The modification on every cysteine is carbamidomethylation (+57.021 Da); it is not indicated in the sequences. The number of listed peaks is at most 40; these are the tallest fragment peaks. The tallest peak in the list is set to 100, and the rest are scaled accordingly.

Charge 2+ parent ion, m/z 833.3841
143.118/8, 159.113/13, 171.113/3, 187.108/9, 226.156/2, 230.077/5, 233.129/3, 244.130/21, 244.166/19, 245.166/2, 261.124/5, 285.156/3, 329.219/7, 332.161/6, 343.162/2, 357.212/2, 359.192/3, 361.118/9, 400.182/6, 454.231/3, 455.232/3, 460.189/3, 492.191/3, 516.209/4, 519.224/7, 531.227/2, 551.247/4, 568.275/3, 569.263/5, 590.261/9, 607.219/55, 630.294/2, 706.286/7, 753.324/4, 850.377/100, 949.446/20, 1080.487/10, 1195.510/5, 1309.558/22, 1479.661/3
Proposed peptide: SVGINDMVPYACDPK, confident, 99%
Error: -0.1 ppm
Share of listed intensity explained: 94%
Backbone bonds with an ion: 12 of 14
Source protein: Hydroxysteroid dehydrogenase-like protein 2 (LOC113494723, A0A7E5VKX6)
Location: 253-267
Residues the ladder does not order: S1-V2, P14-K15
Fragment assignments: y2 = 244.166; y3 = 359.192; y4 = 519.224; y5 = 590.261; y6 = 753.324; y7 = 850.377; y8 = 949.446; y9 = 1080.487; y10 = 1195.510; y11 = 1309.558; y13 = 1479.661; b2 = 187.108; b3 = 244.130; b4 = 357.212; y2-H2O = 226.156; b5-NH3 = 454.231; b6-H2O = 568.275; b6-NH3 = 569.263; a2 = 159.113; a4 = 329.219; int. GI-CO = 143.118; int. GI = 171.113; int. ND = 230.077; int. PY-CO = 233.129; int. PY = 261.124; int. GIN = 285.156; int. PYA = 332.161; int. IND = 343.162; int. NDM = 361.118; int. GIND = 400.182; int. NDMV = 460.189; int. PYAC = 492.191; int. PYACD = 607.219

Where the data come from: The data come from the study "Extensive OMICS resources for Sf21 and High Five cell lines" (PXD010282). Species in the dataset: Spodoptera frugiperda and Trichoplusia ni. The sample: strain: High Five; material: cells; extract: tryptic peptides, high pH reversed-phase prefractionated; method: MaxQuant Andromeda peak list, HCD FTMS. Proteins were digested with trypsin. Fragment m/z values are singly charged equivalents where a charge could be assigned, and as recorded otherwise.